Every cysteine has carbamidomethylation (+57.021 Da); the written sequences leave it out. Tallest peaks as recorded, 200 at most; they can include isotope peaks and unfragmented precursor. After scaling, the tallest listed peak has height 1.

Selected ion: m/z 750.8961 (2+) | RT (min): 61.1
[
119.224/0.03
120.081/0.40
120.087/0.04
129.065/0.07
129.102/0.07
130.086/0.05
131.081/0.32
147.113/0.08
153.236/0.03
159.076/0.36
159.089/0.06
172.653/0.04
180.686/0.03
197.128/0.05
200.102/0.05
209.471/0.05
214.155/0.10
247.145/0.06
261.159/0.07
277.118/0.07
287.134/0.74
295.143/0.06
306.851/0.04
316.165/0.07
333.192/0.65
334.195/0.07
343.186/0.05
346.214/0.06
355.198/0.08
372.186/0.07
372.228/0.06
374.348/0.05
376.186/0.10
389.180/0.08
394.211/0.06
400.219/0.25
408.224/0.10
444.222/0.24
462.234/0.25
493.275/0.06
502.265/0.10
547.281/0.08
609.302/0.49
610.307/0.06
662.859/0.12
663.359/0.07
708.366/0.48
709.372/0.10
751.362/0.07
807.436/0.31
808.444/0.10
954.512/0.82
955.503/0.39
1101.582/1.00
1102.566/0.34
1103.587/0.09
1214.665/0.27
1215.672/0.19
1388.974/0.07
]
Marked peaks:
- y1, 147.113
- y2, 333.192
- y3, 462.234
- y4, 609.302
- y5, 708.366
- y6, 807.436
- y7, 954.512
- y8, 1101.582
- y9, 1214.665
- b2, 159.076
- b3, 287.134
- b4, 400.219
- b5, 547.281
- y1-H2O, 129.102
- y1-NH3, 130.086
- y2-NH3, 316.165
- y3-H2O, 444.222
- y10-H2O++, 662.859
- a2, 131.081
- internal AQ, 200.102
- internal FV, 247.145
- internal LF, 261.159
- internal FE, 277.118
- internal FF, 295.143
- internal FVV, 346.214
- internal VFE, 376.186
- internal FFV, 394.211
- F immonium, 120.081
- W immonium, 159.089
- y2 isotope, 334.195
- y4 isotope, 610.307
- y10-H2O++ isotope, 663.359
- y5 isotope, 709.372
- y6 isotope, 808.444
- y9 isotope, 1215.672
Sequence: SAQLFFVVFEWK
Assignment confidence: high, 99%
Alternative assignments: -
Mass error: -2.4 ppm | Explained intensity: 80% | Protein: Proton-activated chloride channel (PACC1, Q9H813) | Location: 277-288

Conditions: Species sampled: Homo sapiens. The protease here was trypsin. The peptide ions were fragmented by HCD.